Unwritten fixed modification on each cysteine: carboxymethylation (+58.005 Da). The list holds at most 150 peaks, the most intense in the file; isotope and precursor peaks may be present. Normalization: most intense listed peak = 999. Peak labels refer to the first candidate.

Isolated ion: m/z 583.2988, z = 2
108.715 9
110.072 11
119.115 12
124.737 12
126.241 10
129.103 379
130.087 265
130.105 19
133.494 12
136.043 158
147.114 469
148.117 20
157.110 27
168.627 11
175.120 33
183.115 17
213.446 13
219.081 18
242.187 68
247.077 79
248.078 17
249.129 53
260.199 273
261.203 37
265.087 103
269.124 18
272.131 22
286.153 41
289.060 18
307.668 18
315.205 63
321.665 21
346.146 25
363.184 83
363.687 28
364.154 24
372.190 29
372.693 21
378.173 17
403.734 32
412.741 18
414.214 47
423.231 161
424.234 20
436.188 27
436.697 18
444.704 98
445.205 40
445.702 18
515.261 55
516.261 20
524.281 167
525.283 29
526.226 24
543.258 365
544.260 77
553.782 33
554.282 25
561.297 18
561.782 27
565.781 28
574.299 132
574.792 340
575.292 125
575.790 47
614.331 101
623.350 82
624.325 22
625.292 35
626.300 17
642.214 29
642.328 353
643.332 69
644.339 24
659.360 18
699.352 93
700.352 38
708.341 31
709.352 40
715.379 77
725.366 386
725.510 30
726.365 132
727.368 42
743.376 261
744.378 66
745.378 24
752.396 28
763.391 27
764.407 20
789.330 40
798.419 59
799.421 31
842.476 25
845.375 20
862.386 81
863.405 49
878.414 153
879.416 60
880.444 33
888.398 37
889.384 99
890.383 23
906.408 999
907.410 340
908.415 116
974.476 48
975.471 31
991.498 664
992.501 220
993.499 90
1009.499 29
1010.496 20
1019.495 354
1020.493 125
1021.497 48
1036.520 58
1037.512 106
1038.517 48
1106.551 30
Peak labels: y1-H2O 129.103, y1-NH3 130.087, y1-H2O iso1 130.105, y1 147.114, y1 iso1 148.117, y2-H2O 242.187, int. TM(diox)-H2O 247.077, int. TM(diox)-H2O iso1 248.078, y2 260.199, y2 iso1 261.203, int. TM(diox) 265.087, b2-NH3 269.124, b4(2+) 272.131, b2 286.153, b5(2+) 321.665, b6-H2O(2+) 363.184, b6-H2O(2+) iso1 363.687, b6(2+) 372.190, b6(2+) iso1 372.693, int. TM(diox)L 378.173, b3 414.214, y3 423.231, y3 iso1 424.234, b7-H2O(2+) 444.704, b7-H2O(2+) iso1 445.205, a4 515.261, a4 iso1 516.261, y4 524.281, y4 iso1 525.283, b4-NH3 526.226, b4 543.258, b4 iso1 544.260, precursor-H2O(2+) 574.299, precursor-NH3(2+) 574.792, precursor-NH3(2+) iso1 575.292, precursor-NH3(2+) iso2 575.790, a5 614.331, y5 623.350, b5 642.328, b5 iso1 643.332, b5 iso2 644.339, a6 715.379, b6-H2O 725.366, b6-H2O iso1 726.365, b6-H2O iso2 727.368, b6 743.376, b6 iso1 744.378, b6 iso2 745.378, y6 752.396, a7 878.414, a7 iso1 879.416, y7 880.444, b7-H2O 888.398, b7-NH3 889.384, b7-NH3 iso1 890.383, b7 906.408, b7 iso1 907.410, b7 iso2 908.415, y8-H2O 991.498, y8-H2O iso1 992.501, y8-H2O iso2 993.499, y8 1009.499, y8 iso1 1010.496, b8 1019.495, b8 iso1 1020.493, b8 iso2 1021.497
Peptide: REQEVTM(diox)LK
Estimated confidence: 90%
Elemental formula: C47H84N14O18S
Calculated monoisotopic mass: 1164.5809 Da
Precursor mass error: +1.9 ppm
Bonds covered: 8 of 8
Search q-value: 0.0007
Residues whose order the peaks leave open: none

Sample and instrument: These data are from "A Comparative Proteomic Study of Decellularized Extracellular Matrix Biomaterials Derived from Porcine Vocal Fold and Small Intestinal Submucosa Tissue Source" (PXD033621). Sample from Sus scrofa. Sample conditions: material: small intestinal submucosa; treatment: decellularized (commercial). The protease here was trypsin. Instrument | Orbitrap Fusion.